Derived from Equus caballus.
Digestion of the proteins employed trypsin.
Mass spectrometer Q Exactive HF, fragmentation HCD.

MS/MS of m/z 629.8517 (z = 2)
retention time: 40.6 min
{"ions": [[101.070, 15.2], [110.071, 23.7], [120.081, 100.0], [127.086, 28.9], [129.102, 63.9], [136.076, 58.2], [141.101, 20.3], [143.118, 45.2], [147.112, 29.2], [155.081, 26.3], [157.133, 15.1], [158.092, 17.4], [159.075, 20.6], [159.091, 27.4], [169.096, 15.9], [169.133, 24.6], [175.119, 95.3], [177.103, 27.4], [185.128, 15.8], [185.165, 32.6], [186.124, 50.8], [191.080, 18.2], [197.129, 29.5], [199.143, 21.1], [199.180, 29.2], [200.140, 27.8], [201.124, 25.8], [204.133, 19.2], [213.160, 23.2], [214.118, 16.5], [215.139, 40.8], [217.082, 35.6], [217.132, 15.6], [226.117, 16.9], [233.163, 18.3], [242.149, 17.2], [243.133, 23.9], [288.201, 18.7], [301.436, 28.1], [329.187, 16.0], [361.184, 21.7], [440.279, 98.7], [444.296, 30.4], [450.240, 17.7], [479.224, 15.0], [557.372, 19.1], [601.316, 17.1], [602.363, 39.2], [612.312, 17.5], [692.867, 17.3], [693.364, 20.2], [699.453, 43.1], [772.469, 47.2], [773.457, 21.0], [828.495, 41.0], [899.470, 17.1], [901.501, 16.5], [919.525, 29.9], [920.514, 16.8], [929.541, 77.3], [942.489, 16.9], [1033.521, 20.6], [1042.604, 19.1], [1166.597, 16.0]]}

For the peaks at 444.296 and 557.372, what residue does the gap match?
A gap of 113.076 fits leucine or isoleucine (L/I), residue mass 113.084.

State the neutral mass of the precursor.
Multiplying (m/z − 1.00728) by 2 gives a neutral mass of 1257.689 Da.

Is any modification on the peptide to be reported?
The answer is no.

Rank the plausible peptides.
1) TDITEAALGVLR (0.99)

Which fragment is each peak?
158.09 -> y1-NH3, 175.12 -> y1, 217.08 -> b2, 288.20 -> y2, 444.30 -> y4, 557.37 -> y5, 699.45 -> y7, 828.50 -> y8, 929.54 -> y9

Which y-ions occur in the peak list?
y1, y2, y4, y5, y7, y8 and y9.